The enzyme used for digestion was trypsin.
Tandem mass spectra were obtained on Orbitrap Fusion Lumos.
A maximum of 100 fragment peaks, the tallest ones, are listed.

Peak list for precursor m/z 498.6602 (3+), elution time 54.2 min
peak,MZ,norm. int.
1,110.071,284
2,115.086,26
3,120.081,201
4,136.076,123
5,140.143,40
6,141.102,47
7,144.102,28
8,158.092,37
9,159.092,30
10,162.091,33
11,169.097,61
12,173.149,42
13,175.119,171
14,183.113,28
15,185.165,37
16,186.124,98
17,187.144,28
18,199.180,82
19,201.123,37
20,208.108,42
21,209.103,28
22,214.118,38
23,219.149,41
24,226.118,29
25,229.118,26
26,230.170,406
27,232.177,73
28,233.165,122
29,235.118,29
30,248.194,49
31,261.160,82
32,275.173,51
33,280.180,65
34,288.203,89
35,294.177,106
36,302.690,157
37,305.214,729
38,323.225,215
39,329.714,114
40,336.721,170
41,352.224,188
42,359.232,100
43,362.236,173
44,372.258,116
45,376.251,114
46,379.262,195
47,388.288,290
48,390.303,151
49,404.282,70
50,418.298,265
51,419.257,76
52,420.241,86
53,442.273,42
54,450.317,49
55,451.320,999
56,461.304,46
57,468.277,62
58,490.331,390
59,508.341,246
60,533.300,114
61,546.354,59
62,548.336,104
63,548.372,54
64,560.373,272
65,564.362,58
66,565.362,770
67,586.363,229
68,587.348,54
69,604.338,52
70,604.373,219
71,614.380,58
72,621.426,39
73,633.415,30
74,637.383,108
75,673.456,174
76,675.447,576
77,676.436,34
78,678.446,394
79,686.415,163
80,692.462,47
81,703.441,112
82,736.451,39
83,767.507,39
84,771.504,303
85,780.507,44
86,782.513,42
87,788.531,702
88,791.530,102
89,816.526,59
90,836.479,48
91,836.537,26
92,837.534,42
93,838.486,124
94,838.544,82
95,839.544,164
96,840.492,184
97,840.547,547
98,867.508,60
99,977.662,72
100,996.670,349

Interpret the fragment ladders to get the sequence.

Neutral mass 1492.959 Da (precursor m/z 498.6602, 3+).

We read the y series from the C-terminus, starting from water plus a proton (19.018):
y1 451.320: +432.302 = K(+304.21)
y2 565.362: +114.042 = N
y3 678.446: +113.084 = L/I
y4 791.530: +113.084 = L/I
Step from the last y ion to MH+: 702.44 = residues not identified by this step

b ions in order from the N-terminus, measured from a proton (1.007):
b2 490.331: +489.324 = a gap, perhaps G + K(+304.21)
b3 604.373: +114.042 = N
b4 703.441: +99.068 = V
b5 816.526: +113.085 = L/I
The last b ion falls 659.43 short of MH+ minus water, which corresponds to residues not identified by this step

So far the sequence reads [489.324 Da]NVLLNK[TMTpro], with masses in place of the unread parts. I and L are not distinguished.

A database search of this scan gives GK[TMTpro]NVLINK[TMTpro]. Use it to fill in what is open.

489.324 Da is GK[TMTpro], whose residues add up to 489.324.
The peptide's calculated mass is 1492.959 Da.

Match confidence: 0.99
Fragment annotation:
294.177 b3-NH3(2+)
302.690 b3(2+)
305.214 cleaved tag
352.224 b4(2+)
451.320 y1
490.331 b2
548.336 y2-NH3
565.362 y2
586.363 b3-H2O
587.348 b3-NH3
604.373 b3
675.447 a4
678.446 y3
686.415 b4-NH3
703.441 b4
788.531 a5
791.530 y4
816.526 b5